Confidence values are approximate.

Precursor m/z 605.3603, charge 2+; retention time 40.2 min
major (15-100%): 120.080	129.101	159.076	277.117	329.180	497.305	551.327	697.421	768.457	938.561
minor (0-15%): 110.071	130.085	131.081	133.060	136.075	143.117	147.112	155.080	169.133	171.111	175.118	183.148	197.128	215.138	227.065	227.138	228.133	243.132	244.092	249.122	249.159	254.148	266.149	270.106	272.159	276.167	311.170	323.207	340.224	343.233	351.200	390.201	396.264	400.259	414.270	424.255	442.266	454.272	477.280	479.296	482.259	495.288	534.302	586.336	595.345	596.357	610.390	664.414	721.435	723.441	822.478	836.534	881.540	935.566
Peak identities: 147.112 = y1+ +K; 343.233 = y3+ +PV; 497.305 = y5+ +PG; 610.390 = y6+ +L; 697.421 = y7+ +S; 768.457 = y8+ +A; 881.540 = y9+ +L; 938.561 = y10+ +G; 159.076 = b2+ +TG; 272.159 = b3+ +L; 329.180 = b4+ +G; 442.266 = b5+ +L; 129.101 = y1-H2O+; 130.085 = y1-NH3+; 254.148 = b3-H2O+; 311.170 = b4-H2O+; 424.255 = b5-H2O+; 495.288 = b6-H2O+; 131.081 = a2+; 414.270 = a5+; 596.357 = precursor-H2O++; 143.117 = internal GL-CO; 155.080 = internal PG; 169.133 = internal PV-CO; 171.111 = internal GL; 197.128 = internal PV; 228.133 = internal GLG; 351.200 = internal PGPV
First choice: TGLGLASLPGPVK, confident, 99%
PTMs: none; Chemical formula: C55H96N14O16; Precursor mass error: -5.6 ppm; Intensity explained: 58%; Bond coverage: 9 of 12; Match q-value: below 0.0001; Observed mass: 1208.706 Da

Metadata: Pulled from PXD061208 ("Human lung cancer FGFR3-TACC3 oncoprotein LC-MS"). The analysed material came from Homo sapiens. Conditions of this sample: strain: A549; material: cell lysate immunoprecipitate; extract: anti-FLAG immunoprecipitation. The enzyme used for digestion was trypsin. Data were collected with HCD fragmentation on Orbitrap Exploris 480.